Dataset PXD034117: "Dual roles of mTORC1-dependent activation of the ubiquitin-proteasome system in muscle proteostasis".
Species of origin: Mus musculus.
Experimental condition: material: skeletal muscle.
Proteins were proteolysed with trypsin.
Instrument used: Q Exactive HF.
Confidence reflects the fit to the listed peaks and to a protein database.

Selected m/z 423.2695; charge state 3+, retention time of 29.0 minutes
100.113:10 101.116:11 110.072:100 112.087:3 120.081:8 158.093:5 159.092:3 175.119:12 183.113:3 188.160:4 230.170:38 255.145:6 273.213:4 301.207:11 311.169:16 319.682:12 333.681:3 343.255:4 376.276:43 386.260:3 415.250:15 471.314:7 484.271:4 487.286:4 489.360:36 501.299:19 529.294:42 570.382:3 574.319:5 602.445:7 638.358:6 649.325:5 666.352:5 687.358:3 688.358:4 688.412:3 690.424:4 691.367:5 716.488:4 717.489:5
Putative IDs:
1. [TMT6plex]-ANNHILK[TMT6plex] (confidence 0.99)
PTMs: a TMT 6/10/11-plex tag on the N-terminus and a TMT 6/10/11-plex tag on K7
Precursor mass error: +4.2 ppm
Share of listed intensity explained: 69%
Bond coverage: 6 of 6
Protein: Heparin cofactor 2 (Serpind1, P49182)
Species: Mus musculus
Neutral mass: 1266.787 Da
Order not shown by the fragments: none
Annotated peaks: 376.276 -> y1, 489.360 -> y2, 602.445 -> y3, 301.207 -> b1, 415.250 -> b2, 529.294 -> b3, 666.352 -> b4, 333.681 -> b4²⁺, 649.325 -> b4-NH3, 273.213 -> a1, 501.299 -> a3, 638.358 -> a4, 110.072 -> immonium H, 230.170 -> tag ion